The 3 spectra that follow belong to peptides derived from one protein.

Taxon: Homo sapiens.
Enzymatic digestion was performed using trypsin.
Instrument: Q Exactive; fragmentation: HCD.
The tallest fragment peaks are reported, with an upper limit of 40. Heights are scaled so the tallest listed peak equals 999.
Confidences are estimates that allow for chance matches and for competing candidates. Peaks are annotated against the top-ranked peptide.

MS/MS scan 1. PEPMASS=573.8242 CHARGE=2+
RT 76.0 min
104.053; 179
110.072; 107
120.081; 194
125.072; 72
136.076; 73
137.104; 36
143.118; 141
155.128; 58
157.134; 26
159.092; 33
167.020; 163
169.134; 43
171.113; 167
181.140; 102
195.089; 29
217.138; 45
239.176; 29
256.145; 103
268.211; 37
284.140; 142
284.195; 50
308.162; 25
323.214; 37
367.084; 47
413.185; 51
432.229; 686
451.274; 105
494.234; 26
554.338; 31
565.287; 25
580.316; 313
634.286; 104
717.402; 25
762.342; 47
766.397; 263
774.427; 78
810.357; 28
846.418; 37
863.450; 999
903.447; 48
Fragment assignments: 181.140 (y1); 323.214 (y3); 451.274 (y4); 580.316 (y5); 766.397 (y6); 863.450 (y7); 432.229 (y7²⁺); 171.113 (b2); 284.195 (b3); 846.418 (y7-NH3); 143.118 (a2); 256.145 (int PW-CO); 284.140 (int PW); 413.185 (int PWE); 159.092 (imm. W)
Call: GLIPWEQAAR[Label:13C(6)]
Reliability: very high, 99%

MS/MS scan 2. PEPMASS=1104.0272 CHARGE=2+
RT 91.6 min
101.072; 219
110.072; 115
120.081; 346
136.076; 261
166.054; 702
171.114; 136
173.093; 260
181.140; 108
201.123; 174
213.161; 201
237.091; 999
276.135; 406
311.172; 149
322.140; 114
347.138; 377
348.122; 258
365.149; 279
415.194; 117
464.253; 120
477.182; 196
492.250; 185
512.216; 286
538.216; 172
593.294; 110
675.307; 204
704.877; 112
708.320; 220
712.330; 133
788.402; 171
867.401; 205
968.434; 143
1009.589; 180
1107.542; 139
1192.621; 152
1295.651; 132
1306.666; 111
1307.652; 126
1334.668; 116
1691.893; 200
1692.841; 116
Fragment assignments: 166.054 (y1); 237.091 (y2); 365.149 (y3); 512.216 (y4); 712.330 (y6); 171.114 (b2); 492.250 (b5); 593.294 (b6); 708.320 (b7); 968.434 (b9); 173.093 (y2-CH4SO); 347.138 (y3-H2O); 348.122 (y3-NH3); 311.172 (b4-H2O); 464.253 (a5); 201.123 (int VT); 276.135 (int FQ); 322.140 (int TGY); 415.194 (int TGQQ); 675.307 (int PYTGQQ); 101.072 (imm. Q); 120.081 (imm. F); 136.076 (imm. Y)
Call: AVTGYTDPYTGQQISLFQAM[Oxidation]
Reliability: very high, 99%

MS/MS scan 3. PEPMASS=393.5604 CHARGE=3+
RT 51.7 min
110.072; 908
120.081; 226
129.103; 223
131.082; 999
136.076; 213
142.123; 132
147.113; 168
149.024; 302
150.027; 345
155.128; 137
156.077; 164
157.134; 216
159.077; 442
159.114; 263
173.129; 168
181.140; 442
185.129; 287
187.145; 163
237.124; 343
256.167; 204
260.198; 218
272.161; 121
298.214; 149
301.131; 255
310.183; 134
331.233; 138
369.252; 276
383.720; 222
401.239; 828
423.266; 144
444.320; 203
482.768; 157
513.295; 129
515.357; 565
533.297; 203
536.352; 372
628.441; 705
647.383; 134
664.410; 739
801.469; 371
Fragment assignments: 181.140 (y1); 310.183 (y2); 423.266 (y3); 536.352 (y4); 664.410 (y5); 801.469 (y6); 401.239 (y6²⁺); 482.768 (y7²⁺); 533.297 (y8²⁺); 647.383 (y5-NH3); 187.145 (a2); 110.072 (imm. H); 136.076 (imm. Y)
Call: LTYHQLLER[Label:13C(6)]
Reliability: very high, 99%

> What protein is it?
Epiplakin (EPPK1, P58107).